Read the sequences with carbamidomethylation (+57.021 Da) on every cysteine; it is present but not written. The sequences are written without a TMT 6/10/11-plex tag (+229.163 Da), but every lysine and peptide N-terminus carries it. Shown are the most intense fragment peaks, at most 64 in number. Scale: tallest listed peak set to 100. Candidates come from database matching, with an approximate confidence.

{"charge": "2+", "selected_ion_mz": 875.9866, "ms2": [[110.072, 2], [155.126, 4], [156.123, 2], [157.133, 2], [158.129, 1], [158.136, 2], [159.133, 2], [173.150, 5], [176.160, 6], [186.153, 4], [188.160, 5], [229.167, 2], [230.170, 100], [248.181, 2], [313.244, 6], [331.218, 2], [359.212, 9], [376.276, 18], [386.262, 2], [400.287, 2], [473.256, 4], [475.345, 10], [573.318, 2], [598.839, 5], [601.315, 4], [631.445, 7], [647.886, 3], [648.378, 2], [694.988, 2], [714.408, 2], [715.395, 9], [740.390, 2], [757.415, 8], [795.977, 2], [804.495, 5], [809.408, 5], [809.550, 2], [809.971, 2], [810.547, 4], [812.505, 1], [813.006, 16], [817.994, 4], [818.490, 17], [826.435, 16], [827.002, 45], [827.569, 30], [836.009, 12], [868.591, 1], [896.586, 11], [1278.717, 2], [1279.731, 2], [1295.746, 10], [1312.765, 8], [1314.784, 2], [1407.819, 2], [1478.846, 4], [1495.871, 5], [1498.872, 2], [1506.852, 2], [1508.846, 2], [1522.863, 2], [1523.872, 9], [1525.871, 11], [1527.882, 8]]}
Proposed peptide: ENQRS(ph)PVRVK [high]
Calculated mass: 1749.9657 Da; Error: -4.0 ppm; Matched intensity: 58%; Bond coverage: 8 of 9; Protein: Peptidyl-prolyl cis-trans isomerase G (PPIG, Q13427); Position in protein: 393-402
Fragment assignments: 230.170 is whole tag, 331.218 is a1, 359.212 is b1, 376.276 is y1, 473.256 is b2, 475.345 is y2, 573.318 is a3, 601.315 is b3, 631.445 is y3, 740.390 is b4-NH3, 757.415 is b4, 810.547 is y5-NH3, 826.435 is b5-H3PO4, 827.002 is p-H3PO4^2, 827.569 is y5, 896.586 is y6-H3PO4, 1278.717 is y8, 1279.731 is y8 M+1

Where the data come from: Organism: Homo sapiens. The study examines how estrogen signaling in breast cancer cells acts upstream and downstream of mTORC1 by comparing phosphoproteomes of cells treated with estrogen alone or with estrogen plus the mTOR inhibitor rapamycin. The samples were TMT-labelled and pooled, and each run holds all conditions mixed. Recorded for this sample: strain: MCF-7; material: cells; mixed conditions: estrogen; estrogen plus rapamycin. MS instrument: Q Exactive.